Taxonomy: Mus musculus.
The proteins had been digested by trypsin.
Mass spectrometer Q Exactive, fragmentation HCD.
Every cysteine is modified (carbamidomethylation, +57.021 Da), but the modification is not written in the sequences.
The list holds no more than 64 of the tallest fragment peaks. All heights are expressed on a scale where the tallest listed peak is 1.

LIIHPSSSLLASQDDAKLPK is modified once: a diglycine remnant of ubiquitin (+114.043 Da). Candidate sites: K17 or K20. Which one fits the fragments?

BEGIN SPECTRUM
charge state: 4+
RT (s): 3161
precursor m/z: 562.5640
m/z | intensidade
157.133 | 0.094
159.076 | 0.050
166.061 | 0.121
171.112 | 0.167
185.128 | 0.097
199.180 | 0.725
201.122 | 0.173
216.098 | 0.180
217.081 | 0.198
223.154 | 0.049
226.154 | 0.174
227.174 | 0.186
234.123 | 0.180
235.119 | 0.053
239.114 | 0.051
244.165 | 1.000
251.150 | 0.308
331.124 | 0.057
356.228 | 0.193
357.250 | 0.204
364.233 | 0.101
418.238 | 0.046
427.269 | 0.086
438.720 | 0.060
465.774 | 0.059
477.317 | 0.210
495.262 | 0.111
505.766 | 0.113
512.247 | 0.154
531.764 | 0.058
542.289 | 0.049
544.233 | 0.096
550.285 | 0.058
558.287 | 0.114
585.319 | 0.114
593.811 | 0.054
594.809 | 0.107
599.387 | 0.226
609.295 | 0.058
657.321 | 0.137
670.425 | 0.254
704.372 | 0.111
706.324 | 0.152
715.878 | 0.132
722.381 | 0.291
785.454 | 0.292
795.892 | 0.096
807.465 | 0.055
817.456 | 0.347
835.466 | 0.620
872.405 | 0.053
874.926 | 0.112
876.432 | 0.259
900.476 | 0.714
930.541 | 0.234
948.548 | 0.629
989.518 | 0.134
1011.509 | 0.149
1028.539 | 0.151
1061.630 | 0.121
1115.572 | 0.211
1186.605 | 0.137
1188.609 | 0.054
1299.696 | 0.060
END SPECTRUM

Judged by y2 at 244.165 and y3 at 357.250, the fit is to K17 and not to K20. K17 carries the modification: LIIHPSSSLLASQDDAK(+114.04)LPK.

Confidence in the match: confident, 99%
Fragment ions: 244.165 -> y2, 357.250 -> y3, 599.387 -> y4, 670.425 -> y5, 785.454 -> y6, 900.476 -> y7, 1028.539 -> y8, 1115.572 -> y9, 558.287 -> y9++, 1186.605 -> y10, 593.811 -> y10++, 1299.696 -> y11, 227.174 -> b2, 477.317 -> b4, 835.466 -> b8, 418.238 -> b8++, 948.548 -> b9, 1061.630 -> b10, 226.154 -> y2-H2O, 1011.509 -> y8-NH3, 505.766 -> y8-H2O++, 817.456 -> b8-H2O, 930.541 -> b9-H2O, 465.774 -> b9-H2O++, 199.180 -> a2, 157.133 -> int LA-CO, 159.076 -> int AS, 185.128 -> int LA, 201.122 -> int SL, 216.098 -> int SQ, 223.154 -> int IH-CO, 235.119 -> int HP, 251.150 -> int IH, 331.124 -> int SQD, 356.228 -> int K(+114.04)L, 364.233 -> int IIH, 427.269 -> int AK(+114.04)L, 542.289 -> int DAK(+114.04)L, 544.233 -> int DDAK(+114.04), 585.319 -> int PSSSLL